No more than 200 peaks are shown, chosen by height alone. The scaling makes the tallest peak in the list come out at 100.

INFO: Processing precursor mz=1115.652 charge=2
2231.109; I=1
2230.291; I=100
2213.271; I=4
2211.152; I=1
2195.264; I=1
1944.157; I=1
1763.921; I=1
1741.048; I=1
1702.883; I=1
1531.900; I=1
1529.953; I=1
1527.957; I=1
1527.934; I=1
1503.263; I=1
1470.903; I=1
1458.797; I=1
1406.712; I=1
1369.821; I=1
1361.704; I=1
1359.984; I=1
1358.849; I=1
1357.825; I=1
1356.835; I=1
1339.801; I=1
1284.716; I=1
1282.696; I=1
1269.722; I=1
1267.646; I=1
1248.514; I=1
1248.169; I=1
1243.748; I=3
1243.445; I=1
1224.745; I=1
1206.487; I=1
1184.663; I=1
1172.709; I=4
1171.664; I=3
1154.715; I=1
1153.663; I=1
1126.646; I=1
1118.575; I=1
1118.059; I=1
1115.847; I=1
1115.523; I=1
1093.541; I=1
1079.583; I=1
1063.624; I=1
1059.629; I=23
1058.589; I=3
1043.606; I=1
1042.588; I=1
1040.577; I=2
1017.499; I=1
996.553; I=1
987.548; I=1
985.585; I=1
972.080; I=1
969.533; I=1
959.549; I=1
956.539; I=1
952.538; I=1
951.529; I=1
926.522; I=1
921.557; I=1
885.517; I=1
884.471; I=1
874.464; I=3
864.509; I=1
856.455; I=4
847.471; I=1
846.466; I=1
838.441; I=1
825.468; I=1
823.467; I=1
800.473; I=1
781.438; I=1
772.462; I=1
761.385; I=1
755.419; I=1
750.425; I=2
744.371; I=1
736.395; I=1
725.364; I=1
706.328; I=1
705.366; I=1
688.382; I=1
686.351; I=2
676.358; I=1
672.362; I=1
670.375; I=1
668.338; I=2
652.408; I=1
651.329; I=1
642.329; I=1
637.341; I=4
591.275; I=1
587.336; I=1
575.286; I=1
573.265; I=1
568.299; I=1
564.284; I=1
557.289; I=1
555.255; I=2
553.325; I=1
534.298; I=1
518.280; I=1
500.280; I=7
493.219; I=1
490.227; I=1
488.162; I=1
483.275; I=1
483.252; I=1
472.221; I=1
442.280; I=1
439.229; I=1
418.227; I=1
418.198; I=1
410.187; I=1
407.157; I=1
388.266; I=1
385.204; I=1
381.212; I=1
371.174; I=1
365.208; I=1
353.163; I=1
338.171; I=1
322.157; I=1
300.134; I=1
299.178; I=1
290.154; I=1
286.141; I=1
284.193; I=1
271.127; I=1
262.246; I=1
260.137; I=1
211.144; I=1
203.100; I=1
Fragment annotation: 500.280 = y4, 637.341 = y5 +H, 750.425 = y6 +I, 1059.629 = y9 +PVI, 1172.709 = y10 +I, 1243.748 = y11 +A, 1356.835 = y12 +L, 1741.048 = y16, 921.557 = y17^2 +T, 972.080 = y18^2 +T, 490.227 = b4, 591.275 = b5 +T, 761.385 = b7 +LG, 874.464 = b8 +L, 987.548 = b9 +L, 1058.589 = b10 +A, 1171.664 = b11 +I, 483.252 = y4-NH3, 1042.588 = y9-NH3, 1154.715 = y10-H2O, 1339.801 = y12-NH3, 371.174 = b3-H2O, 472.221 = b4-H2O, 573.265 = b5-H2O, 686.351 = b6-H2O, 856.455 = b8-H2O, 969.533 = b9-H2O, 1040.577 = b10-H2O, 1153.663 = b11-H2O, 260.137 = a2, 846.466 = a8, 959.549 = a9, 2230.291 = parent, 284.193 = internal LGL
First choice: WTTTTLGLLAIPVIIHPIDR, probability 90%
Calculated mass: 2229.2885 Da; Backbone bonds with an ion: 12 of 19; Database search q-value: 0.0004; Source protein: Mitochondrial fission process protein 1 (Mtfp1, Q9CRB8); Organism: Mus musculus; Residues whose order the peaks leave open: W1-T2, L6-G7, P12-I14, P17-R20

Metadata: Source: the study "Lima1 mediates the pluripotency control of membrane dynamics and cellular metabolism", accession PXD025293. Biological source: Mus musculus. Recorded for this sample: treatment: proximity-dependent biotinylation of Lima1 interactors; extract: anti-biotin antibody enrichment of biotinylated peptides. The peptides result from digestion with trypsin. Data were collected on timsTOF Pro. Note that fragments of known charge are reported as if singly charged.